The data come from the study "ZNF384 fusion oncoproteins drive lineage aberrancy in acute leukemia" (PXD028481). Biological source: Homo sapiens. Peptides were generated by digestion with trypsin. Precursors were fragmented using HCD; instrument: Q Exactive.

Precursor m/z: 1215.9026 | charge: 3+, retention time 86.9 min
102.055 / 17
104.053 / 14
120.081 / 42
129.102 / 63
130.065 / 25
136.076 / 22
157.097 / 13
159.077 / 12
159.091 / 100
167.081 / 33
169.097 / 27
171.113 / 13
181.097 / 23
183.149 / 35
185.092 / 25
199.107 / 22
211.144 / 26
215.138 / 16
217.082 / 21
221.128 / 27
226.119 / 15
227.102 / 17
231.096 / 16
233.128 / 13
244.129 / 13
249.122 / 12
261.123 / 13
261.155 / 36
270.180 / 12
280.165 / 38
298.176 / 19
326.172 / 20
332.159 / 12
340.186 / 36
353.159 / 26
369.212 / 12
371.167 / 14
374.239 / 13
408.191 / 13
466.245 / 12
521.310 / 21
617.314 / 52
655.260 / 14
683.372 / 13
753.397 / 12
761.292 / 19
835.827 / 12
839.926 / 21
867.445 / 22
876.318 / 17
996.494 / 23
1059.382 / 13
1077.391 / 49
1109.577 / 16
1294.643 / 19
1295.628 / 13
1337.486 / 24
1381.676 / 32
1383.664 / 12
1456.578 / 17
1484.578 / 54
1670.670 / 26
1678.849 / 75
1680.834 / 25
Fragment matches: 159.091 W immonium; 1678.849 y15; 129.102 y1-H2O; 1484.578 b12; 1077.391 b9; 120.081 F immonium; 280.165 int(PSI-H2O); 261.155 y2; 183.149 int(IP-CO); 167.081 int(PS-H2O); 1381.676 y12; 1670.670 b13; 211.144 int(IP); 185.092 int(PS); 181.097 int(PT-H2O); 996.494 y8; 199.107 int(PT); 136.076 Y immonium; 867.445 y7; 521.310 y4; 839.926 y15(2+); 217.082 int(ES); 761.292 b6; 298.176 int(PSI); 1294.643 y11; 1456.578 a12; 102.055 E immonium; 876.318 b7; 1109.577 y9; 104.053 M immonium; 233.128 int(PY-CO); 408.191 int(PYF); 261.123 int(PY); 171.113 int(PT-CO); 374.239 y3; 244.129 y2-NH3; 1059.382 b9-H2O; 157.097 int(PS-CO); 835.827 b13(2+); 753.397 y6
Possible peptides:
#1 MEESHFN(deam)SNPYFWPSIPTVSGQIENTMFINK | 80%
#2 MEESHFNSN(deam)PYFWPSIPTVSGQIENTMFINK | 5%
Precursor neutral mass: 3644.686 Da